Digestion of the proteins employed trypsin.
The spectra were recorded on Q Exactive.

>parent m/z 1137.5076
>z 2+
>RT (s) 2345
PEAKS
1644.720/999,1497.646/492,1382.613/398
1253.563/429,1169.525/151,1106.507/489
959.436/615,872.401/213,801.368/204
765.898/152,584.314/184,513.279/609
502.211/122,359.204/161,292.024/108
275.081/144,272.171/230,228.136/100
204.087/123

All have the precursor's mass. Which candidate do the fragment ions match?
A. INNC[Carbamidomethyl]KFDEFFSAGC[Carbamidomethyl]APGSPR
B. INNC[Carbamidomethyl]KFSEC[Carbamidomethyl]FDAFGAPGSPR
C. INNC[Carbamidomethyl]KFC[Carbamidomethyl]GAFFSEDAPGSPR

Select A (INNC[Carbamidomethyl]KFDEFFSAGC[Carbamidomethyl]APGSPR). A count of matched b and y ions gives 14 for A, 8 for B and 8 for C.

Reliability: confident, 99%
Matched peaks: y15+ at 1644.720, y10+ at 959.436, y5+ at 513.279, y14+ at 1497.646, y11+ at 1106.507, y12+ at 1253.563, y13+ at 1382.613, y2+ at 272.171, y9+ at 872.401, y8+ at 801.368, y6+ at 584.314, y3+ at 359.204, NC[Carbamidomethyl] internal at 275.081, b4+ at 502.211, b2+ at 228.136